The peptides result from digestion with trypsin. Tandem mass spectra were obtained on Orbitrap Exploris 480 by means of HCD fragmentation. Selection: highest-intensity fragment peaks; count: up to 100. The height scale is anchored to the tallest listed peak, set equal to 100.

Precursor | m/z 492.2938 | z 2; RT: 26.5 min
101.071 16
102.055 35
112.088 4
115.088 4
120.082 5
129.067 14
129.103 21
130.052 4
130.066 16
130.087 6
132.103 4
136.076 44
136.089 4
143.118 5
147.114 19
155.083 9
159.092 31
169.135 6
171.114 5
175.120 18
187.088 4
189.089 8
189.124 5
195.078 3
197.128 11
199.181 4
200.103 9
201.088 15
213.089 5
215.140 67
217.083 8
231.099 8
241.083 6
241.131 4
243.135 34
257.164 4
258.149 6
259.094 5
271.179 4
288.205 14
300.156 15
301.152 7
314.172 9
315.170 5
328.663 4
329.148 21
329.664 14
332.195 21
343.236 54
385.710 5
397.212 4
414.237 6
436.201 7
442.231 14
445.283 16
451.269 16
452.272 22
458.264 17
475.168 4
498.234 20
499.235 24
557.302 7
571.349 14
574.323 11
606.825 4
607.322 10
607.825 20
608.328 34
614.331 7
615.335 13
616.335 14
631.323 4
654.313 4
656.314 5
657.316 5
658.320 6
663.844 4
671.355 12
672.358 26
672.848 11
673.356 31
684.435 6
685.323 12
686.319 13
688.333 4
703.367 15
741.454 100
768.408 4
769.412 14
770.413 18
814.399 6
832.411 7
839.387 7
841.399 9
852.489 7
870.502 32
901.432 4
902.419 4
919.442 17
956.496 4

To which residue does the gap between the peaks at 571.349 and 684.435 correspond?
Delta = 113.086; match: leucine or isoleucine (L/I) (residue mass 113.084).

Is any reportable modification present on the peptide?
The answer is no.

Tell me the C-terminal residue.
Lysine, written K.

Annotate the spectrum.
147.114	y1 +K
343.236	y3 +PV
458.264	y4 +D
571.349	y5 +I
684.435	y6 +L
741.454	y7 +G
870.502	y8 +E
243.135	b2 +LE
300.156	b3 +G
129.103	y1-H2O
130.087	y1-NH3
852.489	y8-H2O
215.140	a2
102.055	immonium E

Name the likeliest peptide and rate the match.
LEGLIDPVK (99%)

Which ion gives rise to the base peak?
The ion at m/z 741.454 is y7, corresponding to the last 7 residues (GLIDPVK), charge 1+.

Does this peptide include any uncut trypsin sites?
There are none.